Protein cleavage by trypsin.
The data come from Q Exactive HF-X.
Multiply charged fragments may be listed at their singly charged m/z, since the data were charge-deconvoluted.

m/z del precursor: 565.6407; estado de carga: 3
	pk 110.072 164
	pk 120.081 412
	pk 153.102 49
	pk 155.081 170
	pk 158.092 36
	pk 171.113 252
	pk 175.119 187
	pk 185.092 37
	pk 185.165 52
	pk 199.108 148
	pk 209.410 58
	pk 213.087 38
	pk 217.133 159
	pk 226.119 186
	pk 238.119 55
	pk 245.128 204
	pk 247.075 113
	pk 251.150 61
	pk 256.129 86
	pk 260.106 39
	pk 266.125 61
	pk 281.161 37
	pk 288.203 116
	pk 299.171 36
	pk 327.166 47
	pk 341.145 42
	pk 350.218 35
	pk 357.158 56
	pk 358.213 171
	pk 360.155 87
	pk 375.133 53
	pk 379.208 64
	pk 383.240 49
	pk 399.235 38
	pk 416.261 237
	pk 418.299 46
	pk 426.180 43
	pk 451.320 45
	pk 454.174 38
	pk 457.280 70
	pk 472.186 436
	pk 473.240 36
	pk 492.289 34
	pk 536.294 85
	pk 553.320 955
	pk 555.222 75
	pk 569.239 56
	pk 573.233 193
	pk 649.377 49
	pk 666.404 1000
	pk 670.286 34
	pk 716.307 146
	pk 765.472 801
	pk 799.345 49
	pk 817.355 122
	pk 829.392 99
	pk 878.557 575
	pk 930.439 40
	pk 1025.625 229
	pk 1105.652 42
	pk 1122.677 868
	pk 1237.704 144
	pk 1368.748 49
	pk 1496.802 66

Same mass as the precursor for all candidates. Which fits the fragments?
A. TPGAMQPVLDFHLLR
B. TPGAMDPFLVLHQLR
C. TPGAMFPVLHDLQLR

Chosen: B (TPGAMDPFLVLHQLR).

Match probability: 99%
Fragment assignments:
110.072,Imm-H
120.081,Imm-F
155.081,internal PG
158.092,y1-NH3+
171.113,a2+
175.119,y1+
185.092,internal DP-CO
199.108,b2+
213.087,internal DP
217.133,internal PF-CO
226.119,internal PGA
238.119,b3-H2O+
245.128,internal PF
247.075,internal MD
251.150,internal LH
256.129,b3+
260.106,internal GAM
266.125,internal HQ
288.203,y2+
299.171,a4+
327.166,b4+
350.218,internal VLH
357.158,internal PGAM
358.213,internal PFL
360.155,internal DPF
375.133,internal GAMD
379.208,internal LHQ
383.240,y6++
399.235,y3-NH3+
416.261,y3+
457.280,internal PFLV
472.186,internal PGAMD
473.240,internal DPFL
536.294,y4-NH3+
553.320,y4+
555.222,b6-H2O+
569.239,internal PGAMDP
573.233,b6+
649.377,y5-NH3+
666.404,y5+
670.286,b7+
765.472,y6+
799.345,b8-H2O+
817.355,b8+
878.557,y7+
930.439,b9+
1025.625,y8+
1105.652,y9-NH3+
1122.677,y9+
1237.704,y10+
1368.748,y11+
1496.802,y13+